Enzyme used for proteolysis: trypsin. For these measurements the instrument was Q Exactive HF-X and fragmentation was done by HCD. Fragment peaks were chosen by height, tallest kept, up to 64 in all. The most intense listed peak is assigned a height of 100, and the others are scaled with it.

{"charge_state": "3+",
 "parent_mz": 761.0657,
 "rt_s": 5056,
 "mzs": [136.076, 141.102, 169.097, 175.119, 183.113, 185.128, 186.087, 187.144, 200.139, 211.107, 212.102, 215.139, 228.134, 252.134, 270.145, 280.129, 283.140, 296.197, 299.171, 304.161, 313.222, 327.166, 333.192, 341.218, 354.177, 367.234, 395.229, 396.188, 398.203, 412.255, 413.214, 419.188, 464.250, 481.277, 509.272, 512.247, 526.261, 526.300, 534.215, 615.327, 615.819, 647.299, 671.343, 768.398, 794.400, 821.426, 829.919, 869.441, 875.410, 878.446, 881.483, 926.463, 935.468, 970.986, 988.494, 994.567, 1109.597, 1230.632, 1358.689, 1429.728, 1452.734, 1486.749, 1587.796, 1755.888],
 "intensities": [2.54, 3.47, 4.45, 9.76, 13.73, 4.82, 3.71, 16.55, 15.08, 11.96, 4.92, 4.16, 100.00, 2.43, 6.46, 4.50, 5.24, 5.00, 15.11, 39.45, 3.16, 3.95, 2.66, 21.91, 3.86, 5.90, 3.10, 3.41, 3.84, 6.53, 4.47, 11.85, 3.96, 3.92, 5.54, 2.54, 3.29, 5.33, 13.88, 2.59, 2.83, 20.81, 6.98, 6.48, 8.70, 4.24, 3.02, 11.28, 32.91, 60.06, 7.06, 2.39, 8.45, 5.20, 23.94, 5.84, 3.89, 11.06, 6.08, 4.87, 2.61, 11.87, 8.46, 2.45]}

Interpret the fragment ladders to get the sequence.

The precursor is at m/z 761.0657, its charge is 3+, and its neutral mass is 2280.175 Da.

The y-ion series, read from the C-terminus, with a start of 19.018 (water plus a proton):
y1 175.119: +156.101 = R
y2 304.161: +129.042 = E
y3 419.188: +115.027 = D
y4 534.215: +115.027 = D
y5 647.299: +113.084 = L/I
y7 875.410: +228.111 = a gap that could be D + L/I, or E + V, or M + P
y8 988.494: +113.084 = L/I
y? 1230.632: +242.138 = a gap that could be E + L/I, or K + N
y? 1358.689: +128.057 = Q
y? 1429.728: +71.039 = A
y? 1486.749: +57.021 = G
y? 1587.796: +101.047 = T
y? 1755.888: +168.092 = a gap that could be A + P
The last y ion falls 525.29 short of MH+, which corresponds to a gap of unknown composition

b ions, from the N-terminus, starting at a proton (1.007):
b2 228.134: +227.127 = a gap that could be A + R, or L/I + N, or Q + V
b3 341.218: +113.084 = L/I
b4 412.255: +71.037 = A
b5 526.300: +114.045 = N

From these steps alone: [227.127]LAN[168.092]TGAQ[242.138]L[228.111]LDDER. Each L may be isoleucine.

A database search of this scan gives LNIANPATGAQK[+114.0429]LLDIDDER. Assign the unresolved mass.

227.127: LN, 227.127 by calculation
168.092: PA, 168.090 by calculation
242.138: K[+114.0429], 242.138 by calculation
228.111: LD, 228.111 by calculation
The peptide's calculated mass is 2280.171 Da.

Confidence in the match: 99%
Marked peaks: int(PA-CO) = 141.102, int(PA) = 169.097, y1 = 175.119, int(IA) = 185.128, int(AN) = 186.087, a2 = 200.139, b2-NH3 = 211.107, int(NP) = 212.102, b2 = 228.134, int(PAT-H2O) = 252.134, int(PAT) = 270.145, int(ANP) = 283.140, int(NIA) = 299.171, y2 = 304.161, a3 = 313.222, int(PATG) = 327.166, b3 = 341.218, int(ANPA) = 354.177, b4-NH3 = 395.229, int(PATGA) = 398.203, b4 = 412.255, int(NIAN) = 413.214, y3 = 419.188, b5-NH3 = 509.272, int(PATGAQ) = 526.261, b5 = 526.300, y4 = 534.215, y9++ = 615.819, y5 = 647.299, y13++ = 794.400, y14++ = 829.919, y15-H2O++ = 869.441, y7 = 875.410, y15++ = 878.446, y16-H2O++ = 926.463, y16++ = 935.468, y17++ = 970.986, y8 = 988.494, y9 = 1230.632, y10 = 1358.689, y11 = 1429.728, y12 = 1486.749, y13 = 1587.796, y15 = 1755.888